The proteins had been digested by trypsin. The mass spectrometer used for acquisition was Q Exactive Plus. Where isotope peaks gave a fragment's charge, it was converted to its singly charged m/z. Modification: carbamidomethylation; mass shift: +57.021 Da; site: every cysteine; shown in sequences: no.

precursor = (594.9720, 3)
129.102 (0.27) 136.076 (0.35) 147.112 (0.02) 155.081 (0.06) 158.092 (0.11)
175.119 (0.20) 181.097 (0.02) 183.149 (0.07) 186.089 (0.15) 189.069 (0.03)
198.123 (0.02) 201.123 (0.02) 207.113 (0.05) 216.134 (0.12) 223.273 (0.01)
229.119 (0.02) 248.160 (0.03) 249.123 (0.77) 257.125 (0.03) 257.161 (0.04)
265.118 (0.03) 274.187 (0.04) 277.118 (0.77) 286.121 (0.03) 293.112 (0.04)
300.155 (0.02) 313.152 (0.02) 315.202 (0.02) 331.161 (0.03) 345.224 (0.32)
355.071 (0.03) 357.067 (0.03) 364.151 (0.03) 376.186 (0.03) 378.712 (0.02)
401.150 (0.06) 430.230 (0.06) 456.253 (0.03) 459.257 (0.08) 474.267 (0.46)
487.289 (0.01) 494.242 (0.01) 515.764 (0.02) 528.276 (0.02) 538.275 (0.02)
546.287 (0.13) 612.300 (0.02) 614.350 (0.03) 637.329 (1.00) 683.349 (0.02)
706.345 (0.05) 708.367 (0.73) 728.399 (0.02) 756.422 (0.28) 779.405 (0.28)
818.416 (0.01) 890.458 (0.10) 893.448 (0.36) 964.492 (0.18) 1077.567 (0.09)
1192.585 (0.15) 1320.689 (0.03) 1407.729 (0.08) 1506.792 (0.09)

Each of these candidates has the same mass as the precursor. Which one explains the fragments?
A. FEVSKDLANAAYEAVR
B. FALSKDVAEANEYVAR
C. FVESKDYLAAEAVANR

Answer: A
The matched b and y ions number 20 for A, 5 for B and 8 for C.

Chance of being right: 99%
Explained peaks:
  637.33 y5
  277.12 b2
  249.12 a2
  708.37 y6
  474.27 y4
  893.45 y8
  136.08 imm(Y)
  345.22 y3
  779.41 y7
  175.12 y1
  964.49 y9
  1192.59 y11
  186.09 internal AN
  216.13 internal SK
  158.09 y1-NH3
  890.46 b8
  1077.57 y10
  1506.79 y14
  1407.73 y13
  430.23 internal VSKD
  706.35 b6
  293.11 internal YE
  274.19 y2
  257.16 y2-NH3
  331.16 internal SKD
  364.15 internal AYE
  1320.69 y12
  456.25 y4-H2O
  376.19 b3
  257.13 internal ANA
  265.12 internal YE-CO
  315.20 internal VSK
  201.12 internal EV-CO
  538.28 b10^2
  229.12 internal EV
  198.12 internal SK-H2O
  313.15 internal SKD-H2O
  300.16 internal DLA
  818.42 y15^2
  494.24 b9-NH3^2